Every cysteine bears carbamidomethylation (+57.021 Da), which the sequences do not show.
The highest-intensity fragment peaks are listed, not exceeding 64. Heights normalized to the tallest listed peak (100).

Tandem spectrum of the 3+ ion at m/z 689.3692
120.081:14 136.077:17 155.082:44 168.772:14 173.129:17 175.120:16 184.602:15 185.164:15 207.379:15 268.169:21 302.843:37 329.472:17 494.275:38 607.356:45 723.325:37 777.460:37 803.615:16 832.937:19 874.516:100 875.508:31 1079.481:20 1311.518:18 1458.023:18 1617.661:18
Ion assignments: y1 +R at 175.12, y4 +GYV at 494.28, y5 +I at 607.36, y7 +GL at 777.46, y8 +P at 874.52, b6 at 723.33, b9 +LEN at 1079.48, internal-PG at 155.08, imm. Y at 136.08
Best match: VEEIHDLENLPGLIGYVR
Confidence in the match: 90%
PTMs: none | Monoisotopic mass: 2065.0844 Da | Precursor error: +0.7 ppm | Explained intensity: 55% | Bond coverage: 7 of 17 | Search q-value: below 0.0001 | Taxon: Proteus mirabilis

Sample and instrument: Species listed for the study: Candida albicans and Proteus mirabilis HI4320. Experimental condition: strain: HI4320; medium: KBM cell culture medium; treatment: none (unconditioned medium); time: 5 h. Proteins were subjected to digestion with trypsin. Instrument | Q Exactive HF.